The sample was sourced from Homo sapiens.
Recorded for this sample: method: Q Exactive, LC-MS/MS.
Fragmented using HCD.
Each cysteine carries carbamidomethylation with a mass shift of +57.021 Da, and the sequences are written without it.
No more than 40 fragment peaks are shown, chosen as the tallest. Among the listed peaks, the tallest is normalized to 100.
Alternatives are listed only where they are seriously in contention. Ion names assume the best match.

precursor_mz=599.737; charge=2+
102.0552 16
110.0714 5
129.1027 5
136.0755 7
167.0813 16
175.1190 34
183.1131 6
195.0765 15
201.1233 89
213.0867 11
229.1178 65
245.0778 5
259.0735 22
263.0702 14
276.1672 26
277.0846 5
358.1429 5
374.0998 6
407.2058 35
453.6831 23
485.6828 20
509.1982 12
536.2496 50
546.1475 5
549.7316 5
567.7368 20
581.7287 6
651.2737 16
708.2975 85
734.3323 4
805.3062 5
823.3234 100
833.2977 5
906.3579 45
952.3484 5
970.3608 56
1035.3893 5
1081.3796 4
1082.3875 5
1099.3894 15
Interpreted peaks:
175.1190 → y(1)
276.1672 → y(2)
407.2058 → y(3)
536.2496 → y(4)
651.2737 → y(5)
708.2975 → y(6)
823.3234 → y(7)
970.3608 → y(8)
485.6828 → y(8)^2+
1099.3894 → y(9)
229.1178 → b(2)
805.3062 → y(7)-18
906.3579 → y(8)-64
952.3484 → y(8)-18
453.6831 → y(8)-64^2+
1081.3796 → y(9)-18
1082.3875 → y(9)-17
358.1429 → b(3)-18
201.1233 → a(2)
567.7368 → precursor-64^2+
245.0778 → int(DE)
259.0735 → int(EM[+15.9949]-18)
263.0702 → int(M[+15.9949]D)
277.0846 → int(EM[+15.9949])
102.0552 → imm. E
Proposed peptide: VEM[+15.9949]DGDEMTR
Confidence in the match: fairly high
Modified residues: oxidation on M3 | Calculated mass: 1197.4642 Da | Share of listed intensity explained: 87% | Cleavages seen: 9 of 9 | Source protein: Isocitrate dehydrogenase [NADP], mitochondrial (IDH2, P48735) | Protein positions: 51-60 | Protein's organism: Homo sapiens | Stretches of unproven order: none